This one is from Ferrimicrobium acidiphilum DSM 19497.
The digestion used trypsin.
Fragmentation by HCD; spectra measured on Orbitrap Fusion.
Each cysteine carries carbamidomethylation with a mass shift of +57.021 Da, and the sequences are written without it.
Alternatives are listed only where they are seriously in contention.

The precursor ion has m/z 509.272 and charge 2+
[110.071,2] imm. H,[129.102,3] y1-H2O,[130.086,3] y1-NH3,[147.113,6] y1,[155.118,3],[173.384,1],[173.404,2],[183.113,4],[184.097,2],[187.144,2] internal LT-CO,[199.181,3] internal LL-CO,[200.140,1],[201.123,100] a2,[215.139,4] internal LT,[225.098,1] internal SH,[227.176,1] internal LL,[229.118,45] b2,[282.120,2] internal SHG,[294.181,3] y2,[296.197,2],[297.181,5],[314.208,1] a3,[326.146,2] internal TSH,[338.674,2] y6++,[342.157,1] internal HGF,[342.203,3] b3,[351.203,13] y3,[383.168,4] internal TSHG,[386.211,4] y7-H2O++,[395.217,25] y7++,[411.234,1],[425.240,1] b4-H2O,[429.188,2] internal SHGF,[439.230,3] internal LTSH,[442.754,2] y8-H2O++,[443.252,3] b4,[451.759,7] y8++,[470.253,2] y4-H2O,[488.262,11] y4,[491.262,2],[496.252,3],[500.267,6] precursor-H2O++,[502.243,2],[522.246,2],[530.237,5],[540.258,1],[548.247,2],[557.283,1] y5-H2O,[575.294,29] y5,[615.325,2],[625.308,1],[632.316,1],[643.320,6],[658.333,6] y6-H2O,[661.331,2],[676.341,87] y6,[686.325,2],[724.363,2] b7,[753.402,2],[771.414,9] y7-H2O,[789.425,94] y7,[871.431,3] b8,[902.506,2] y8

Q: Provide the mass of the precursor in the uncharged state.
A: The expression (m/z − 1.00728) × 2 evaluates to 1016.529 Da.

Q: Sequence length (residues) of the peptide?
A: It contains 9 residues.

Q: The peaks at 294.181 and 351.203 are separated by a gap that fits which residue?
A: The step is 57.022; glycine (G) has residue mass 57.021 and matches it.

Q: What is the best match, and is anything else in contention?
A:
- N[+0.9840]LLTSHGFK	99%

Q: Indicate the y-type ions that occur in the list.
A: y1, y2, y3, y4, y5, y6, y7 and y8.

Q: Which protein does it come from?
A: Periplasmic oligopeptide-binding protein (oppA, A0A0D8FXN5), residues 427 to 435.